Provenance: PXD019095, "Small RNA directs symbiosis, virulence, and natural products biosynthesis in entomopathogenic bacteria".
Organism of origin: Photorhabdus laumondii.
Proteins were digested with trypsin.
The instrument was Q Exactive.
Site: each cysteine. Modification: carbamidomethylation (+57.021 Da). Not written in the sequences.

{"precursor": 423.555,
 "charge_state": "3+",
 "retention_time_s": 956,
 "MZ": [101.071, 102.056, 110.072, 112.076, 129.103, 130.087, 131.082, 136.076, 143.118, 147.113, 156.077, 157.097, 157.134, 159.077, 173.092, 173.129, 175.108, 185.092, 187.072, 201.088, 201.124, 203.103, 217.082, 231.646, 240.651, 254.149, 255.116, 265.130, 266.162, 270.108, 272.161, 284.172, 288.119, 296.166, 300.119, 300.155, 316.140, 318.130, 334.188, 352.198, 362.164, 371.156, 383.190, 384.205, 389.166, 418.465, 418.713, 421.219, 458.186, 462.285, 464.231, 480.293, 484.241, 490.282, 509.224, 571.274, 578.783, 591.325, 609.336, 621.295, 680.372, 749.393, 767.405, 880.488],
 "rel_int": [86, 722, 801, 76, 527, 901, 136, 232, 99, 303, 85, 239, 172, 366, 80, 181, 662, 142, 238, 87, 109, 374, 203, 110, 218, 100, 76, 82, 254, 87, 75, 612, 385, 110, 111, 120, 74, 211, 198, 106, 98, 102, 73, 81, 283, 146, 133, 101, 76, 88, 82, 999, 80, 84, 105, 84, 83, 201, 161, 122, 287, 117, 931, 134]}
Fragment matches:
147.113 y1+
284.172 y2+
480.293 y4+
240.651 y4++
609.336 y5+
680.372 y6+
767.405 y7+
384.205 y7++
880.488 y8+
203.103 b2+
318.130 b3+
389.166 b4+
129.103 y1-H2O+
130.087 y1-NH3+
266.162 y2-H2O+
462.285 y4-H2O+
591.325 y5-H2O+
296.166 y5-H2O++
749.393 y7-H2O+
185.092 b2-H2O+
300.119 b3-H2O+
371.156 b4-H2O+
484.241 b5-H2O+
571.274 b6-H2O+
175.108 a2+
131.082 internal SA-CO
159.077 internal SA
173.092 internal AE-CO
173.129 internal IS-CO
187.072 internal DA
201.088 internal AE
201.124 internal IS
217.082 internal TD
254.149 internal AIS-H2O
270.108 internal TDA-H2O
272.161 internal AIS
288.119 internal TDA
300.155 internal DAI
334.188 internal PVH
102.056 E immonium
110.072 H immonium
Call: TTDAISAEPVHK
Probability: 99%
Elemental formula: C54H89N15O20 | Intensity explained: 82% | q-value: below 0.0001 | Source protein: Thiol:disulfide interchange protein DsbD (dsbD, Q7MZX2) | Position in protein: 150-161 | Measured neutral mass: 1267.643 Da | Order not shown by the fragments: P9-V10